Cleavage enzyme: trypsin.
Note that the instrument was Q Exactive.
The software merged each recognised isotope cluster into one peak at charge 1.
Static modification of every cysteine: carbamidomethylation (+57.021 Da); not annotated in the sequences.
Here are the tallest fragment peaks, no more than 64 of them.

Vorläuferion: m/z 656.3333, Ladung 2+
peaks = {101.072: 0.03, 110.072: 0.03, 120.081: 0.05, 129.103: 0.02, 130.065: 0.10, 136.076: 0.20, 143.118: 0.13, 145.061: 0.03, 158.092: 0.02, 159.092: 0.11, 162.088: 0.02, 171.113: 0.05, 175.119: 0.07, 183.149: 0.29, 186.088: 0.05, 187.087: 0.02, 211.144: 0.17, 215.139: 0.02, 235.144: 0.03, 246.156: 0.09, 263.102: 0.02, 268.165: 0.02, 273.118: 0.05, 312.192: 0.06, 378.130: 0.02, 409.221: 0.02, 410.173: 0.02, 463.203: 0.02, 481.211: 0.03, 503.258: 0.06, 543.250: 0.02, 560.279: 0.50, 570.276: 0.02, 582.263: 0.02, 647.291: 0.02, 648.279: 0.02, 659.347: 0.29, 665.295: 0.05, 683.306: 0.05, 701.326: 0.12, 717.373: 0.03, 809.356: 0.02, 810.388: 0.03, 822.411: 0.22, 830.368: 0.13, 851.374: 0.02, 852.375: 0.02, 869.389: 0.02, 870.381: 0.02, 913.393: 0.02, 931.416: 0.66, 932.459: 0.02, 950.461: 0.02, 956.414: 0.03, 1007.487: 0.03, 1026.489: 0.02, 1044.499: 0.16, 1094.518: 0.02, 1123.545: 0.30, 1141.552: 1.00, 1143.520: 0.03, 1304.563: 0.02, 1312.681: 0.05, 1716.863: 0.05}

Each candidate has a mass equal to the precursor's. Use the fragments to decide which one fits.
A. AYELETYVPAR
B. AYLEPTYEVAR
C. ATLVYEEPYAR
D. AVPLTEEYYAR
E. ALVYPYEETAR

Final answer: D, AVPLTEEYYAR.

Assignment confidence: confident
Matched peaks: 136.076 immonium Y | 143.118 a2 | 158.092 y1-NH3 | 171.113 b2 | 175.119 y1 | 183.149 internal PL-CO | 211.144 internal PL | 215.139 internal LT | 246.156 y2 | 268.165 b3 | 312.192 internal PLT | 409.221 y3 | 570.276 internal PLTEE | 701.326 y5 | 830.368 y6 | 931.416 y7 | 1026.489 y8-H2O | 1044.499 y8 | 1123.545 y9-H2O | 1141.552 y9